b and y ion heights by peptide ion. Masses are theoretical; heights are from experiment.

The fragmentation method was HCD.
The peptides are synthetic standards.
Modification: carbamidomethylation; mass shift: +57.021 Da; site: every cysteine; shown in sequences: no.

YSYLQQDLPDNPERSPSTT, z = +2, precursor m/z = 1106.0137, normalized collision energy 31
'1200.549','999' (y11);
'874.427','406' (y8);
'414.166','239' (b3);
'988.469','237' (y9);
'405.198','200' (y4);
'1313.633','180' (y12);
'648.331','150' (y6);
'1428.660','134' (y13);
'898.394','124' (b7);
'492.230','104' (y5);
'1011.478','102' (b8);
'527.250','102' (b4);
'1556.719','95' (y14);
'655.309','90' (b5);
'251.103','81' (b2);
'783.367','66' (b6);
'1103.496','45' (y10);
'1684.777','31' (y15);
'777.374','28' (y7);
'221.113','26' (y2);
'1337.601','19' (b11);
'903.918','19' (b15++);
'1806.829','11' (b15);
'952.445','11' (b16++);
'308.145','11' (y3);
'842.892','10' (y15++);
'778.863','9' (y14++);
'1046.484','9' (b18++)

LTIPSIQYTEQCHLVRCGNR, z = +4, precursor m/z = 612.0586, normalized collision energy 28
'706.670','999' (y17+++);
'846.888','626' (y13++);
'910.918','423' (y14++);
'765.357','395' (y12++);
'215.139','277' (b2);
'1010.976','247' (y16++);
'967.460','202' (y15++);
'650.312','141' (y10++);
'744.365','137' (y18+++);
'714.833','109' (y11++);
'564.928','68' (y13+++);
'1059.502','64' (y17++);
'586.282','58' (y9++);
'645.309','57' (y15+++)

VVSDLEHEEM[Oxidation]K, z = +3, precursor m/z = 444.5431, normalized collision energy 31
'567.243','999' (y9++);
'147.113','298' (y1);
'616.777','282' (y10++);
'199.144','207' (b2);
'689.292','194' (y5);
'466.213','194' (y7++);
'294.148','149' (y2);
'523.727','139' (y8++);
'818.335','113' (y6);
'552.233','103' (y4);
'345.150','83' (y5++);
'931.419','48' (y7);
'423.191','43' (y3);
'409.671','30' (y6++);
'1046.446','26' (y8);
'1133.478','16' (y9)

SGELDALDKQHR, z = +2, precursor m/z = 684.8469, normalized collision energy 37
'274.103','999' (b3);
'568.331','909' (y4);
'867.480','797' (y7);
'982.506','797' (y8);
'683.358','739' (y5);
'175.119','532' (y1);
'796.442','492' (y6);
'145.061','476' (b2);
'440.236','268' (y3);
'312.178','264' (y2);
'1095.591','233' (y9);
'548.299','190' (y9++);
'434.243','155' (y7++);
'491.757','119' (y8++);
'398.725','110' (y6++);
'502.214','82' (b5);
'387.187','80' (b4);
'573.251','71' (b6);
'641.331','56' (y11++)

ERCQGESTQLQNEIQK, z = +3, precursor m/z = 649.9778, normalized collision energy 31
'872.484','999' (y7);
'760.304','939' (b6);
'759.400','840' (y6);
'631.341','668' (y5);
'1076.443','562' (b9);
'847.336','431' (b7);
'948.384','312' (b8);
'147.113','288' (y1);
'1000.542','251' (y8);
'574.240','246' (b4);
'275.171','241' (y2);
'388.255','205' (y3);
'380.656','174' (b6++);
'595.267','160' (b10++);
'517.298','153' (y4);
'631.262','137' (b5);
'538.725','122' (b9++);
'1189.527','117' (b10);
'780.839','112' (b13++);
'474.696','90' (b8++);
'436.745','88' (y7++);
'1188.622','83' (y10);
'424.172','75' (b7++);
'1101.590','40' (y9);
'380.203','38' (y6++);
'446.182','38' (b3);
'286.151','36' (b2);
'316.134','22' (b5++)

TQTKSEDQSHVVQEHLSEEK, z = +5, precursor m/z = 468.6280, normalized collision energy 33
'492.230','999' (y4);
'147.113','899' (y1);
'605.314','696' (y5);
'276.155','644' (y2);
'549.775','423' (y9++);
'627.626','396' (y16+++);
'230.114','339' (b2);
'871.416','270' (y7);
'742.373','264' (y6);
'667.839','253' (y11++);
'371.690','213' (y6++);
'599.309','213' (y10++);
'1098.543','208' (y9);
'711.355','192' (y12++);
'999.474','109' (y8);
'445.561','102' (y11+++);
'675.331','98' (b6);
'621.291','92' (b11++);
'598.615','76' (y15+++);
'436.211','64' (y7++)